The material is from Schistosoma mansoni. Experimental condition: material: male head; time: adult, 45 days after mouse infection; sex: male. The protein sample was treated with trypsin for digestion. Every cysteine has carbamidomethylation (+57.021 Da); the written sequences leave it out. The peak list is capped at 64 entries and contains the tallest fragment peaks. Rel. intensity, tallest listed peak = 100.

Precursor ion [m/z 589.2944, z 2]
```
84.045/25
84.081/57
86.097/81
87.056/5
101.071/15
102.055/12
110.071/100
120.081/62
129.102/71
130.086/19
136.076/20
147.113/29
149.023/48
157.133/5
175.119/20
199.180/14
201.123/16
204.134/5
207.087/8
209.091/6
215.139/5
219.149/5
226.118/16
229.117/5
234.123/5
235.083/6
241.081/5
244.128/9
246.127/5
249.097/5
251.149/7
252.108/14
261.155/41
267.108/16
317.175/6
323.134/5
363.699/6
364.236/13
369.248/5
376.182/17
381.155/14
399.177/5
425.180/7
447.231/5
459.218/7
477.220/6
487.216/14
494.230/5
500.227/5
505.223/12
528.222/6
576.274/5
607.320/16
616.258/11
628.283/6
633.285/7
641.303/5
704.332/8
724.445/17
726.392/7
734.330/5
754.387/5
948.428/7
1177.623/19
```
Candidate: HNFYIQNGGK
Assignment confidence: strong
Modified residues: none | Formula: C53H76N16O15 | Precursor error: +5.6 ppm | Matched intensity: 57% | Bond coverage: 5 of 9 | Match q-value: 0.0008 | Taxon: Schistosoma mansoni
Ions assigned: 110.071 -> imm(H), 86.097 -> imm(L/I), 129.102 -> y1-H2O, 120.081 -> imm(F), 84.081 -> imm(K-NH3), 261.155 -> y3, 147.113 -> y1, 84.045 -> imm(Q-NH3), 136.076 -> imm(Y), 130.086 -> y1-NH3, 101.071 -> imm(Q), 252.108 -> b2, 244.128 -> y3-NH3, 459.218 -> b7^2, 425.180 -> int NFY, 235.083 -> b2-NH3, 87.056 -> imm(N), 204.134 -> y2, 399.177 -> b3